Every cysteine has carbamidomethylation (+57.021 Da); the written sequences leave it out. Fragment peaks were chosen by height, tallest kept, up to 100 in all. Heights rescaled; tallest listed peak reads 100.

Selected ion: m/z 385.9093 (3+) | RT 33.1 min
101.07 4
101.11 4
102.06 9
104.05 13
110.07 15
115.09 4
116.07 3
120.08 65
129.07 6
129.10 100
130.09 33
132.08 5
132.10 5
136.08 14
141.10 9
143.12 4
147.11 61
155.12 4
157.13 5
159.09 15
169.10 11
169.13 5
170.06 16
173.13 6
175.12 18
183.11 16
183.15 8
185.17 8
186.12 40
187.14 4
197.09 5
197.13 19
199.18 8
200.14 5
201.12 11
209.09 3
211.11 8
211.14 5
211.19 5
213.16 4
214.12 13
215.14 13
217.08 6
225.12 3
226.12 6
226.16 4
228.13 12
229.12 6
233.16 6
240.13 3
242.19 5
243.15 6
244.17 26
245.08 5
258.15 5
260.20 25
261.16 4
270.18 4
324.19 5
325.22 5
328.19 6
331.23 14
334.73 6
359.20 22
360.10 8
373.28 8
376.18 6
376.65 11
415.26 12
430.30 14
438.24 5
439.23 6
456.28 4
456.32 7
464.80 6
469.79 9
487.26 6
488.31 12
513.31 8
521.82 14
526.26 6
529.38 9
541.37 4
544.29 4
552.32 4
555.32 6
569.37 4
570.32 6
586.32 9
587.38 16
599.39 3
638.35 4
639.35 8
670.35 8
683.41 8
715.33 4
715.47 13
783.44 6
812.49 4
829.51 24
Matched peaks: 147.11 -> y1; 260.20 -> y2; 373.28 -> y3; 187.14 -> y3^2+; 488.31 -> y4; 587.38 -> y5; 715.47 -> y6; 829.51 -> y7; 415.26 -> y7^2+; 464.80 -> y8^2+; 521.82 -> y9^2+; 228.13 -> b2; 783.44 -> b7; 129.10 -> y1-H2O; 130.09 -> y1-NH3; 242.19 -> y2-H2O; 569.37 -> y5-H2O; 812.49 -> y7-NH3; 456.28 -> y8-NH3^2+; 513.31 -> y9-NH3^2+; 211.11 -> b2-NH3; 552.32 -> b5-NH3; 200.14 -> a2; 328.19 -> internal-VDL; 101.11 -> imm K
Ranked matches:
1. INVNKVDLLK | very strong, 99%
Formula: C52H94N14O15; Mass error: +3.2 ppm; Intensity explained: 37%; Protein: Uncharacterized protein LOC116299931 (LOC116299931, A0A6P8IB86); Protein positions: 226-235; Measured neutral mass: 1154.706 Da

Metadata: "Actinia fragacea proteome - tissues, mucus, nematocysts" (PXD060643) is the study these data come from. Sample species: Actinia fragacea. The sample: extract: SDT buffer protein extract, trypsin digest. The sample was digested using trypsin. Instrument and fragmentation method: Q Exactive HF, HCD.